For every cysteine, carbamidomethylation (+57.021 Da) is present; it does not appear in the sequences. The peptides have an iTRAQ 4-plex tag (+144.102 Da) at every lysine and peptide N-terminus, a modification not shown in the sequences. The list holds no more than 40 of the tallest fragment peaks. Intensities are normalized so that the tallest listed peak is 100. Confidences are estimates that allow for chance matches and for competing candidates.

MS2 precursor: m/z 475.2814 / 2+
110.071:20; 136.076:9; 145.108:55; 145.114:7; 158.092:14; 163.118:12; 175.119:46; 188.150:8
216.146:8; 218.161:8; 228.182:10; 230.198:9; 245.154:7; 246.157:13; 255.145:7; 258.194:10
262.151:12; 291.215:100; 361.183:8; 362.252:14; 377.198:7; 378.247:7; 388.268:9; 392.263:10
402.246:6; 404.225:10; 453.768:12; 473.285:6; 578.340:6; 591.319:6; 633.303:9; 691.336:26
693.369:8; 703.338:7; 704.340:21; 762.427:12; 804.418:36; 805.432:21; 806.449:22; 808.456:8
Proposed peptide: LTGGADK [95%]
Chemical formula: C35[13C]6H72N10[15N]2O13 | Error: -0.1 ppm | Backbone bonds with an ion: 4 of 6 | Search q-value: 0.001 | Measured neutral mass: 948.548 Da
Annotation:
| m/z | ion |
|---|---|
| 291.215 | y1 |
| 145.108 | tag ion |
| 258.194 | b1 |
| 230.198 | a1 |
| 388.268 | a3 |
| 473.285 | b4 |
| 591.319 | y5 |

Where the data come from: Origin (species): Mus musculus. Conditions of this sample: material: sperm; itraq mix: Cmtm4 knockout and wild type. Enzymatic digestion was performed using trypsin. MS instrument: Q Exactive.